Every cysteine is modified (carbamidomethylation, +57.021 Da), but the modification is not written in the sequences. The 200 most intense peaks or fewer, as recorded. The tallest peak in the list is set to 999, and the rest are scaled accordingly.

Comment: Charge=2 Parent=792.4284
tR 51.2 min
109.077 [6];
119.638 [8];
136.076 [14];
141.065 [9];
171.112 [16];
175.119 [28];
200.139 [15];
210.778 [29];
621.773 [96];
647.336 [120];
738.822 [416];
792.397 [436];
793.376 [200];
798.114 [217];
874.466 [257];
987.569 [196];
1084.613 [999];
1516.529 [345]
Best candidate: LGNTNPLVQALNSSR
Estimated confidence: very likely
Alternative assignments: none found
Chemical formula: C66H114N22O23; Monoisotopic mass: 1582.8427 Da; Bond coverage: 6 of 14; Protein match: RCK N-terminal domain-containing protein (CHLRE_04g220200v5, A0A2K3DU70); Location: 100-114; Protein's organism: Chlamydomonas reinhardtii; Measured neutral mass: 1582.842 Da; Stretches of unproven order: L1-G2, N3-N5, V8-Q9, A10-S14
Peak identities: y1 175.119; y6 647.336; y8 874.466; y9 987.569; y10 1084.613; b2 171.112

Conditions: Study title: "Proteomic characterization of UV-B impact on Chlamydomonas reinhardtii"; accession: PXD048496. In terms of species, the sample is from Chlamydomonas reinhardtii. Sample details: material: cells, membrane-enriched pellet; treatment: control (UV-B blocked); time: 16 h; medium: High Salt Medium. Peptides were produced with trypsin as the protease. These spectra were measured on Q Exactive HF.